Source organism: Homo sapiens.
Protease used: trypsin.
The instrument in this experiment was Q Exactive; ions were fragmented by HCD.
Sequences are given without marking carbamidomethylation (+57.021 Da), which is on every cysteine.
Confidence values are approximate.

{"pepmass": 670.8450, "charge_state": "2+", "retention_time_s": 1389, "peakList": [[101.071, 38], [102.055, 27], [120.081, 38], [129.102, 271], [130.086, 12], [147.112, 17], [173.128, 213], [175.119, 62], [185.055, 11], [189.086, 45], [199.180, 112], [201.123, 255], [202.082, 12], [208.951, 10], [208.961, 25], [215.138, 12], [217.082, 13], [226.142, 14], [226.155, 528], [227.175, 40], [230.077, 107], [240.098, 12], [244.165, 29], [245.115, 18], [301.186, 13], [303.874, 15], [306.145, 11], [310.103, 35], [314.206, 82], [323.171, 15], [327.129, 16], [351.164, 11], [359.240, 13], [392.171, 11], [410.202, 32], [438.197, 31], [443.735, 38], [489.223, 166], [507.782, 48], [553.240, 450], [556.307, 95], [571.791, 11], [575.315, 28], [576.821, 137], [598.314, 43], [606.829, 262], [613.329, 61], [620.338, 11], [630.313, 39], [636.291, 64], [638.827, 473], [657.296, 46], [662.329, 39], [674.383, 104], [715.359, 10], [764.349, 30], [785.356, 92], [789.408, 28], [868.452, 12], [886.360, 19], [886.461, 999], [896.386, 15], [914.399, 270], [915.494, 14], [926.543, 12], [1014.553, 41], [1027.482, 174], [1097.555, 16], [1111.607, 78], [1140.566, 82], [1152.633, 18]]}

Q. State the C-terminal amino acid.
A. R = arginine.

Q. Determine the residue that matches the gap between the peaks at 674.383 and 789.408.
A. The residue matching the gap of 115.025 is asparagine (N) with deamidation, residue mass 115.027.

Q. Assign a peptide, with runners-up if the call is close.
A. DNPKPN[Deamidated]VSEALR
Match probability: 99%

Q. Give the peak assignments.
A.
y8 886.461
b2 230.077
y6 674.383
y10++ 556.307
y10 1111.607
y1 175.119
y11++ 613.329
y9++ 507.782
y9 1014.553
prec-NH3++ 662.329
y8++ 443.735
b3-NH3 310.103
b4-NH3 438.197
y5 575.315
y7 789.408
Imm-E 102.055
b3 327.129
y3 359.240
a2 202.082
y8-H2O 868.452